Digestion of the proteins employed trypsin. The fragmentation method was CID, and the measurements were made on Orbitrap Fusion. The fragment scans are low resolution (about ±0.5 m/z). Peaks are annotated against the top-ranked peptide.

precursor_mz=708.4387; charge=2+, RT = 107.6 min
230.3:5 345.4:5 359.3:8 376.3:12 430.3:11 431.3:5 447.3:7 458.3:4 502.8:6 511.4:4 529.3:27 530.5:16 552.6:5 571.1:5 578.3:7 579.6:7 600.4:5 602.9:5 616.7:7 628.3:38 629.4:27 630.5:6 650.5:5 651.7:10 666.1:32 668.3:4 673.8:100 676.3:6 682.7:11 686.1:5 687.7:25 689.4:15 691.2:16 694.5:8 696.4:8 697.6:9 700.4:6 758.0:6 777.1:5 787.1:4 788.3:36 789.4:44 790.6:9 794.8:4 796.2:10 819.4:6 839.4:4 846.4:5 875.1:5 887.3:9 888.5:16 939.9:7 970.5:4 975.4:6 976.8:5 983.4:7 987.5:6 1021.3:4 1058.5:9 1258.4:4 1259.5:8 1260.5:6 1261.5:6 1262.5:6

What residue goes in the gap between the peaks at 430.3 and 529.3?
They sit 99.0 apart, and that matches valine (V) (residue mass 99.1).

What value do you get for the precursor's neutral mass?
Subtract 1.00728 from the m/z and multiply the result by 2: 1414.863 Da.

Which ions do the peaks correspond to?
y1 376.3, b2 430.3, y2 447.3, b3-18 511.4, b3 529.3, y3 578.3, a4 600.4, b4 628.3, y4 691.2, y5 788.3, y6 887.3

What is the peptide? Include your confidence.
[+229.1629]-EAVVPIMAK[+229.1629]
Conf.: 0.99

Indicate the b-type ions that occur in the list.
b2, b3 and b4.

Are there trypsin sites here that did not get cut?
None present.